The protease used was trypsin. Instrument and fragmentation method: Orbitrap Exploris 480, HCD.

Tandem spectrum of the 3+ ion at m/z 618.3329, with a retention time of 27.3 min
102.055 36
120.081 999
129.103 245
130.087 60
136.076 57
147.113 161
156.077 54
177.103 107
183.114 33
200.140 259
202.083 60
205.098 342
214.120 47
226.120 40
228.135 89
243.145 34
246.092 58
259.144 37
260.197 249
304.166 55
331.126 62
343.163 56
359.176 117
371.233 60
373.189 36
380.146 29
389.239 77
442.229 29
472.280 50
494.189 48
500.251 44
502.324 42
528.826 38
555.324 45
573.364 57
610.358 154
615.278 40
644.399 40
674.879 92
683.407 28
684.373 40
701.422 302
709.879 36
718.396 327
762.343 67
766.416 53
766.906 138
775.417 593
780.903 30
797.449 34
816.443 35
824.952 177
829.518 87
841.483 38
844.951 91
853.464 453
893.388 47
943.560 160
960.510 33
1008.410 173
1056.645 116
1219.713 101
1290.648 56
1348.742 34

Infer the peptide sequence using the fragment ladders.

Converting the precursor at m/z 618.3329 (3+) to neutral mass gives 1851.977 Da.

y fragments, read from the C-terminus, starting with one water and one proton (19.018):
y1 147.113: +128.095 = K
y2 260.197: +113.084 = L/I
y3 389.239: +129.042 = E
y4 502.324: +113.085 = L/I
y5 573.364: +71.040 = A
y6 644.399: +71.035 = A
y7 701.422: +57.023 = G
y8 829.518: +128.096 = K
y9 943.560: +114.042 = N
y10 1056.645: +113.085 = L/I
y11 1219.713: +163.068 = Y
y12 1348.742: +129.029 = E
From the final y ion to the full peptide (MH+): 504.24 = an unresolved gap

b ladder, starting at 1.007 for a proton, read from the N-terminus:
b2 205.098: +204.091 = possibly F + G
b3 304.166: +99.068 = V

Between the cleavages of b 304.166 and y 1348.742, by the precursor mass: 201.08 = possibly N + S

So far the sequence reads {204.091}V{201.08}EYLNKGAALELK, with masses in place of the unread parts. Read L as L or I.

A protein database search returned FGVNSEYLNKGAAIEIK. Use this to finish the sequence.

The gap of 204.091 is FG, calculated 204.090.
The gap of 201.08 is NS, calculated 201.075.
Whole peptide: calculated 1851.973 Da, measured 1851.977.

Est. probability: 99%
Peak assignments: 102.055 = Imm-E, 120.081 = Imm-F, 129.103 = y1-H2O, 130.087 = y1-NH3, 136.076 = Imm-Y, 147.113 = y1, 177.103 = a2, 200.140 = int(LN-CO), 202.083 = int(NS), 205.098 = b2, 214.120 = int(VN), 228.135 = int(LN), 243.145 = int(NK), 260.197 = y2, 304.166 = b3, 331.126 = int(NSE), 371.233 = y3-H2O, 380.146 = int(SEY), 389.239 = y3, 472.280 = y9(2+), 494.189 = int(NSEY), 502.324 = y4, 528.826 = y10(2+), 573.364 = y5, 610.358 = y11(2+), 644.399 = y6, 674.879 = y12(2+), 683.407 = y7-H2O, 701.422 = y7, 709.879 = y13-NH3(2+), 718.396 = y13(2+), 766.416 = y14-H2O(2+), 766.906 = y14-NH3(2+), 775.417 = y14(2+), 816.443 = y15-NH3(2+), 824.952 = y15(2+), 829.518 = y8, 853.464 = y16(2+), 943.560 = y9, 1056.645 = y10, 1219.713 = y11, 1348.742 = y12